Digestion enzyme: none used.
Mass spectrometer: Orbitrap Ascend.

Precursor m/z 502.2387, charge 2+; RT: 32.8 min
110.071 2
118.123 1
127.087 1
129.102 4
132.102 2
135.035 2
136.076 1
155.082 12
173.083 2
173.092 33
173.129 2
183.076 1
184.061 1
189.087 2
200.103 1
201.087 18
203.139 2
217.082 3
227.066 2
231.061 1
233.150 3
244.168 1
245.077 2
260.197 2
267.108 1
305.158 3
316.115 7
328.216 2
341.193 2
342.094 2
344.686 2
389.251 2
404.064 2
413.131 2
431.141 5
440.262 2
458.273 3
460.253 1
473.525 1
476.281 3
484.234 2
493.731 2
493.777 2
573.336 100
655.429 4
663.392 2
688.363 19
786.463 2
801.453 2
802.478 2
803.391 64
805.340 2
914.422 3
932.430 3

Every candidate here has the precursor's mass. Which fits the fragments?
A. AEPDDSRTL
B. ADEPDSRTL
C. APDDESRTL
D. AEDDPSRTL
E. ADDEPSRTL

The answer is D.

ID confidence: confident
Peaks accounted for: y(1) at 132.10, y(2) at 233.15, y(3) at 389.25, y(4) at 476.28, y(5) at 573.34, y(6) at 688.36, y(6)^2 at 344.69, y(7) at 803.39, y(8) at 932.43, b(2) at 201.09, b(3) at 316.12, b(4) at 431.14, y(4)-H2O at 458.27, y(8)-H2O at 914.42, b(2)-H2O at 183.08, b(4)-H2O at 413.13, a(2) at 173.09, precursor-NH3^2 at 493.73, int. ED-CO at 217.08, int. ED-H2O at 227.07, int. DD at 231.06, int. ED at 245.08, int. PSR at 341.19